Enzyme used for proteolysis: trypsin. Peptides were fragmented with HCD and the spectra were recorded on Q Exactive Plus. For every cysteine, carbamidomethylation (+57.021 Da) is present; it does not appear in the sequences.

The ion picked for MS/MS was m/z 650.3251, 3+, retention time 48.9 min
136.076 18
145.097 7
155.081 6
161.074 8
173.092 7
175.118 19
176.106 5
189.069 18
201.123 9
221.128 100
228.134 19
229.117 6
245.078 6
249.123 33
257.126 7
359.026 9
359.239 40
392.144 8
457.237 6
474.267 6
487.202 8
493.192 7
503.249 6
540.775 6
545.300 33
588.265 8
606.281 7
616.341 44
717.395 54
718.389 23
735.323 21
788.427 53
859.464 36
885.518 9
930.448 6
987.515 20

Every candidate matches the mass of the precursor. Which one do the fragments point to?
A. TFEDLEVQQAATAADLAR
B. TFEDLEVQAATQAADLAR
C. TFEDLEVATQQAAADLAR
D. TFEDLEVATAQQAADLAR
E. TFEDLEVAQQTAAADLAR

A.

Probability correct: 99%
Labelled peaks: 221.128 = a2 | 717.395 = y7 | 788.427 = y8 | 616.341 = y6 | 359.239 = y3 | 859.464 = y9 | 545.300 = y5 | 249.123 = b2 | 735.323 = b6 | 987.515 = y10 | 175.118 = y1 | 228.134 = internal-VQ | 201.123 = internal-DL-CO | 487.202 = internal-EDLE | 588.265 = b5-H2O | 392.144 = internal-FED | 606.281 = b5 | 257.126 = internal-QQ | 493.192 = b4 | 145.097 = internal-AT-CO | 173.092 = internal-AT | 155.081 = internal-AT-H2O | 474.267 = y4 | 229.117 = internal-DL | 457.237 = y4-NH3 | 245.078 = internal-ED